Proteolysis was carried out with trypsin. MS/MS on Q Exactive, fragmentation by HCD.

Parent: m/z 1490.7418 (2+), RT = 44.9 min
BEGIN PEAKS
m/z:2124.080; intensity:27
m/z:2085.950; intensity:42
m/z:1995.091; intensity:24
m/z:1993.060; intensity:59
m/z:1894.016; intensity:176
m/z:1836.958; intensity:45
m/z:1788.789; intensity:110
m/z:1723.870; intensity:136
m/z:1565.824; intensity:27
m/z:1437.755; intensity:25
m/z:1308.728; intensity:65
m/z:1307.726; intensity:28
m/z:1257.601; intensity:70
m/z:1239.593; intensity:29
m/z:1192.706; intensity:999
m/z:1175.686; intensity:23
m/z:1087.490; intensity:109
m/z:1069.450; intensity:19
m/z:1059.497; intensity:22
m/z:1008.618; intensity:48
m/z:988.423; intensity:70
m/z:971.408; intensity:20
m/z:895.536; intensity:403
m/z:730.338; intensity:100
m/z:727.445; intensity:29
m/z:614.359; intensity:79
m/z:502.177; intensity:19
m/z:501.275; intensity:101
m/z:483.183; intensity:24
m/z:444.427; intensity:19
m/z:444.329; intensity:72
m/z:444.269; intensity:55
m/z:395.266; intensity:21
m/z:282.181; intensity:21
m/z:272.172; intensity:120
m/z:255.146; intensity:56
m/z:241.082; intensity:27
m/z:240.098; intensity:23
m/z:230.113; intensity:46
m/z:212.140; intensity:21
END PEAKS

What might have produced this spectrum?
KTQEQDEEVGLGTEEDPSLPALLTQPR, probability 99%

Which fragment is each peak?
  272.172 y2 +PR
  501.275 y4 +TQ
  614.359 y5 +L
  727.445 y6 +L
  895.536 y8 +PA
  1008.618 y9 +L
  1192.706 y11 +PS
  1307.726 y12 +D
  1565.824 y14 +EE
  1723.870 y16 +GT
  1836.958 y17 +L
  1894.016 y18 +G
  1993.060 y19 +V
  730.338 b6
  988.423 b8 +EE
  1087.490 b9 +V
  1257.601 b11 +GL
  1788.789 b16
  2085.950 b19 +PSL
  255.146 y2-NH3
  1175.686 y11-NH3
  212.140 b2-H2O
  971.408 b8-NH3
  1239.593 b11-H2O
  1059.497 a9
  230.113 internal TQ
  282.181 internal LPA
  395.266 internal LPAL
  502.177 internal EQDE